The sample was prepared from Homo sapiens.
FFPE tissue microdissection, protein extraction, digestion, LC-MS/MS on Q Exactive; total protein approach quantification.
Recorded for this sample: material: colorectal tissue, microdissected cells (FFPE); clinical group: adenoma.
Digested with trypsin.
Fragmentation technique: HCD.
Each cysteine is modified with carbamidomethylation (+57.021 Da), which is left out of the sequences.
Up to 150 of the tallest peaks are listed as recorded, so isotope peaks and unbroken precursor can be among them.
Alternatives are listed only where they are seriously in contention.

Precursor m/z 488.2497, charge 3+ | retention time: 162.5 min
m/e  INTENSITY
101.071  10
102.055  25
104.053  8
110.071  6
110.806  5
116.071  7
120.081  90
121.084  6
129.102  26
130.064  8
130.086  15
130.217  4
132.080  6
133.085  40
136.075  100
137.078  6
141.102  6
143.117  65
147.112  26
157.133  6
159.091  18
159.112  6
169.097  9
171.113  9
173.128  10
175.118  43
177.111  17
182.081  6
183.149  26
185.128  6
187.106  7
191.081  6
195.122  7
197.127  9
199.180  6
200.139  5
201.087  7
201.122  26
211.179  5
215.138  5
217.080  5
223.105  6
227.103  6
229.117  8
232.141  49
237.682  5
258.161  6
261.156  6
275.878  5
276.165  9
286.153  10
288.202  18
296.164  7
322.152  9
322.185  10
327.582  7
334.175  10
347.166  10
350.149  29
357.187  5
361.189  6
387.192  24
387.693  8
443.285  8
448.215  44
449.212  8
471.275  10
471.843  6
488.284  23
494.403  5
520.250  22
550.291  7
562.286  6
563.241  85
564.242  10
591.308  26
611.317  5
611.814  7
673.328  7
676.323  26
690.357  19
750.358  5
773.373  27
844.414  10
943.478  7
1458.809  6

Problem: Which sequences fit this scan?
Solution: GLYWVAPLN(deam)TDGR (very strong)

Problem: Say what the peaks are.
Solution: immonium Y (136.075), immonium Y isotope (137.078), internal-AP-CO (141.102), a(2) (143.117), immonium W (159.091), internal-AP (169.097), b(2) (171.113), y(1) (175.118), internal-LN(deam)-CO (201.122), internal-N(deam)T (217.080), internal-LN(deam) (229.117), y(2) (232.141), internal-WV-CO (258.161), internal-WV (286.153), internal-YW-CO (322.152), b(3) (334.175), y(3) (347.166), internal-YW (350.149), y(7)^2 (387.192), y(7)^2 isotope (387.693), y(4) (448.215), b(4) (520.250), y(5) (563.241), y(5) isotope (564.242), y(6) (676.323), b(6) (690.357), y(7) (773.373), y(8) (844.414), y(9) (943.478)